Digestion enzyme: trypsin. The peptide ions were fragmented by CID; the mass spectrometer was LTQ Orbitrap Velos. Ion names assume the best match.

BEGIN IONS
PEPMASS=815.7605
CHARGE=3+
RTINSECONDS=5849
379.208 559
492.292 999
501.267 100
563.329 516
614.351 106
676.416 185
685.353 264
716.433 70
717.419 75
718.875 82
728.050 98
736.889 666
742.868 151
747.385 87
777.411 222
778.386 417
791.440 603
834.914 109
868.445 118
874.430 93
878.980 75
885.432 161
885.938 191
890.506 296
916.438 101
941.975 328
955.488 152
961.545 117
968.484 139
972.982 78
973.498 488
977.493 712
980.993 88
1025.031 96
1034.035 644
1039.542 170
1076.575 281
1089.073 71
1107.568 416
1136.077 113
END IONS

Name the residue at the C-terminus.
Arginine (R).

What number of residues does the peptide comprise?
Length: 23 residues.

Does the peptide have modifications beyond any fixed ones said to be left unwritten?
Affirmative: oxidation on M5.

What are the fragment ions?
379.208 -> y3; 492.292 -> y4; 563.329 -> y5; 676.416 -> y6; 791.440 -> y7; 890.506 -> y8; 961.545 -> y9; 1076.575 -> y10; 736.889 -> y14^2+; 878.980 -> y17^2+; 874.430 -> b8; 973.498 -> b9; 685.353 -> b13^2+; 742.868 -> b14^2+; 778.386 -> b15^2+; 885.432 -> b17^2+; 941.975 -> b18^2+; 977.493 -> b19^2+; 1034.035 -> b20^2+; 1107.568 -> b21^2+; 1136.077 -> b22^2+; 777.411 -> y15-18^2+; 955.488 -> b9-18; 968.484 -> b19-18^2+; 1025.031 -> b20-18^2+; 885.938 -> b17^2+ isotope

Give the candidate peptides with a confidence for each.
EIADM[Oxidation]IGKVPEGIDAVDIALFGR
Confidence: secure, 99%
Also possible: n/a

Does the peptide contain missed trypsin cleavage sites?
Number missed: 1, directly after K8.

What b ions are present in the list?
b8, b9, b13, b14, b15, b17, b18, b19, b20, b21 and b22.